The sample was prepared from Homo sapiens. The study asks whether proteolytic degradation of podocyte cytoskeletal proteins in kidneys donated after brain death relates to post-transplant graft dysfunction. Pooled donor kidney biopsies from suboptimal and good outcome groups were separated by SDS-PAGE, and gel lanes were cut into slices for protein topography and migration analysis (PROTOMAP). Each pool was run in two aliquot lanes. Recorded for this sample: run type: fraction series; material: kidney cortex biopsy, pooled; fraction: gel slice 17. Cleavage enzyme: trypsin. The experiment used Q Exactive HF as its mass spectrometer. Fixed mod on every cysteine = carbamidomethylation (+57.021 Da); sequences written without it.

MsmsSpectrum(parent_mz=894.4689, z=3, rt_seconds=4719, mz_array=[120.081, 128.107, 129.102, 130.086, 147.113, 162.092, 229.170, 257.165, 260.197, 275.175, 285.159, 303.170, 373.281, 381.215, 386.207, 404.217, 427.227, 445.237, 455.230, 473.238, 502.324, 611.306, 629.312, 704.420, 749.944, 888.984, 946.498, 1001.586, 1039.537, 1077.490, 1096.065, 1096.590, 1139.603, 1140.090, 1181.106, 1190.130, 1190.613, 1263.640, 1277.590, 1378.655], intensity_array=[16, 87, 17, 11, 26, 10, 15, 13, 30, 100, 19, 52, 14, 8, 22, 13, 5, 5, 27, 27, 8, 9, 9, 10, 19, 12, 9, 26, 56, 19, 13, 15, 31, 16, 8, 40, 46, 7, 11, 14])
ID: (ac)-IFTSIGEDYDERVLPSITTEILK
Certainty: 0.80
Runners-up: another sequence or form, 0.20
Neutral mass: 2680.385 Da
Annotation: {"Imm-F": 120.081, "a1": 128.107, "y1-H2O": 129.102, "y1-NH3": 130.086, "y1": 147.113, "y2": 260.197, "a2": 275.175, "b2-H2O": 285.159, "b2": 303.170, "y3": 373.281, "b3-H2O": 386.207, "b3": 404.217, "b4-H2O": 473.238, "y4": 502.324, "internal PSITTE": 629.312, "y6": 704.420, "y13^2": 749.944, "y15^2": 888.984, "y16^2": 946.498, "y9": 1001.586, "y18^2": 1039.537, "y20^2": 1139.603, "y21-H2O^2": 1181.106, "y22^2": 1263.640}